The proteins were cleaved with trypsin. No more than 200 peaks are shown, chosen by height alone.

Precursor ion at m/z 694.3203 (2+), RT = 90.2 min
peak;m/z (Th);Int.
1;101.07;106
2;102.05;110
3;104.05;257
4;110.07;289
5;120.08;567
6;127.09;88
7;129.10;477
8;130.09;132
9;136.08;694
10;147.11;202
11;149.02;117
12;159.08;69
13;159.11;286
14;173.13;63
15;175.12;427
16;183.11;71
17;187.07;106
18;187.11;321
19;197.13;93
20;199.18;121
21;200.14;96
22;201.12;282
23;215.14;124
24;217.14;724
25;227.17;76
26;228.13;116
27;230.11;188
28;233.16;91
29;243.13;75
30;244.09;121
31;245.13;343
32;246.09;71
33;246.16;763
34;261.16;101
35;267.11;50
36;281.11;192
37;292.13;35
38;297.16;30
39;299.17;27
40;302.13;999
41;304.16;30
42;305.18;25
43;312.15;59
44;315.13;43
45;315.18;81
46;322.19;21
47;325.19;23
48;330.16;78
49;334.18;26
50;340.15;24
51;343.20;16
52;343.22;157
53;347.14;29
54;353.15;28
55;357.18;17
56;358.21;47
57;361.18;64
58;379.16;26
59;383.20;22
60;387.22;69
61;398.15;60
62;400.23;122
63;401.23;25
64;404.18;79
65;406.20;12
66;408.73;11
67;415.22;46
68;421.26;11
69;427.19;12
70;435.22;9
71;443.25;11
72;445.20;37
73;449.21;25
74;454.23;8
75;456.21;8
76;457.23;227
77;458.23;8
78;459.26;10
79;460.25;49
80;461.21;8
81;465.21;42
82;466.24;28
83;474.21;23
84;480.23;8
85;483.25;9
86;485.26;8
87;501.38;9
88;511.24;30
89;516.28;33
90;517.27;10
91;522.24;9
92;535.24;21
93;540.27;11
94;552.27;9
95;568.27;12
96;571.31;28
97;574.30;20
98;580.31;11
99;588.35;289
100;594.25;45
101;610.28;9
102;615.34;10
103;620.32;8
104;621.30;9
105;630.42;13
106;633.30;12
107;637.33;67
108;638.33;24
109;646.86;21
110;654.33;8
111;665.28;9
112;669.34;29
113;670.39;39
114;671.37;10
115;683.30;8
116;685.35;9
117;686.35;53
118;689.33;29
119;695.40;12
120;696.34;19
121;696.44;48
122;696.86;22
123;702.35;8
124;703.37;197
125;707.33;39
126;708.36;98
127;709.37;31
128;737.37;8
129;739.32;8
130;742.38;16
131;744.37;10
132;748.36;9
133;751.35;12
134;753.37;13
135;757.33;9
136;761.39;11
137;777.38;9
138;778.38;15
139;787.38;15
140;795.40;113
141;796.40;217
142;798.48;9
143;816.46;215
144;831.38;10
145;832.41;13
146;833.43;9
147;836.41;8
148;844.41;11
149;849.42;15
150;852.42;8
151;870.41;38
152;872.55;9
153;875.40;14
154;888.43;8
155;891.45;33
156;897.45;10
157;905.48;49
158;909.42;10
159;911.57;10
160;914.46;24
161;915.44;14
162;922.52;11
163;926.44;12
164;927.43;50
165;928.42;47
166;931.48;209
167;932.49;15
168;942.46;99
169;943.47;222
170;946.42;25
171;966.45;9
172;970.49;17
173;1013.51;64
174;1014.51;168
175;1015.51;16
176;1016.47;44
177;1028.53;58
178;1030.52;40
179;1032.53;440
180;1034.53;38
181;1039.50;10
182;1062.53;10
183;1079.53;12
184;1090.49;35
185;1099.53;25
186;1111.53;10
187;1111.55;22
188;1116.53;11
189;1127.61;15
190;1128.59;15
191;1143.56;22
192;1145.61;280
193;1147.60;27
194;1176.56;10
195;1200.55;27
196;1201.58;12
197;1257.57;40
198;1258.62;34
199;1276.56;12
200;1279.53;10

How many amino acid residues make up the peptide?
It contains 13 residues.

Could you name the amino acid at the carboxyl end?
Residue: arginine (R).

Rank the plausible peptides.
MGGEAFSAGYLER (confidence 99%)

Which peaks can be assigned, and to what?
102.05 → imm(E)
104.05 → imm(M)
120.08 → imm(F)
136.08 → imm(Y)
175.12 → y1
246.09 → b3
304.16 → y2
400.23 → y3-NH3
401.23 → y3-NH3 13C
580.31 → y4
637.33 → y5
638.33 → y5 13C
708.36 → y6
709.37 → y6 13C
778.38 → y7-NH3
795.40 → y7
942.46 → y8
1013.51 → y9

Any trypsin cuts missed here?
Zero.

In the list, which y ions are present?
y1, y2, y4, y5, y6, y7, y8 and y9.